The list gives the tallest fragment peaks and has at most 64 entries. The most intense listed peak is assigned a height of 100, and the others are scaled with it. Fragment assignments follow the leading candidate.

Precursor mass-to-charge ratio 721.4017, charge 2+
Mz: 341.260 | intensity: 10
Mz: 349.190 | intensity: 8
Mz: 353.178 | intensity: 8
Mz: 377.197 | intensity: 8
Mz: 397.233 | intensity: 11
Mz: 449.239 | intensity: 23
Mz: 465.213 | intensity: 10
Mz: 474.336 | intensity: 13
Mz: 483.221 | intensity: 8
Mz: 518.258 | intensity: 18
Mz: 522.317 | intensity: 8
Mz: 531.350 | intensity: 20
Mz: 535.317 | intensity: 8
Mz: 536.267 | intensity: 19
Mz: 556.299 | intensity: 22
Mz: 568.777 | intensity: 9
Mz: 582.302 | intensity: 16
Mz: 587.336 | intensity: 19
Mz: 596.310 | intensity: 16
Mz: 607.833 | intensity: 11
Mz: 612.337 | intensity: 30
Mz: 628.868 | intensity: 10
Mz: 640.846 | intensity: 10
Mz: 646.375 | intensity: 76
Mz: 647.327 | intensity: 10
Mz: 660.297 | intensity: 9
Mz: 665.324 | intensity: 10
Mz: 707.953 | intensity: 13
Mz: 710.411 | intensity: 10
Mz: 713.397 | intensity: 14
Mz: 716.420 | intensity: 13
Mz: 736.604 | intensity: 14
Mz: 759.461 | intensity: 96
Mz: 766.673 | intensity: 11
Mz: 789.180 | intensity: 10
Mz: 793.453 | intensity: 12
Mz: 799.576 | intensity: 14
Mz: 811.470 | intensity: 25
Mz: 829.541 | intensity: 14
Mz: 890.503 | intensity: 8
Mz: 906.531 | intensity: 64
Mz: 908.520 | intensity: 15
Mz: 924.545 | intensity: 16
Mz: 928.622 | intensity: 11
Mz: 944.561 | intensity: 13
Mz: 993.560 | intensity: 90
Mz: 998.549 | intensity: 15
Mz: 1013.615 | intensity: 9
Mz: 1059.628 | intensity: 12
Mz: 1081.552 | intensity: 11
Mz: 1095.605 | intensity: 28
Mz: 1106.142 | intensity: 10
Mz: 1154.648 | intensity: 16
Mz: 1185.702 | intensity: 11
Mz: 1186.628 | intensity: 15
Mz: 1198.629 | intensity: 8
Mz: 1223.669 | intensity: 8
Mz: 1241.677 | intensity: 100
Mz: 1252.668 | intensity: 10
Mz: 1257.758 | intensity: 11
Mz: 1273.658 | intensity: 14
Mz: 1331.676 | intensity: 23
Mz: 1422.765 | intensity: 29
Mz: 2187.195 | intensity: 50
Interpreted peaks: b4 = 449.239, internal FTSF = 483.221, b5-H2O = 518.258, y4 = 531.350, b5 = 536.267, y10-H2O++ = 612.337, y5 = 646.375, b6-H2O = 665.324, y6 = 759.461, y7 = 906.531, y8 = 993.560, b10 = 1081.552, y10-H2O = 1223.669, y10 = 1241.677
Top hit: SIFTSFLDGLK[hydroxyisobutyryl]K, 0.80; alternatively SIFTSFLDGLKK[hydroxyisobutyryl], 0.05
Localization is not certain.
From protein: Alkyldihydroxyacetonephosphate synthase, peroxisomal (Agps, Q8C0I1) | Residues: 425-436 | Neutral mass: 1440.789 Da

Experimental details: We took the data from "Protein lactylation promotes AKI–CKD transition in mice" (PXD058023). The sample material stems from Mus musculus. Sample conditions: material: kidney. The protein sample was treated with trypsin for digestion. Acquired on timsTOF Pro. These are deconvoluted peaks, so an ion of higher charge, the precursor included, can appear at its 1+ m/z.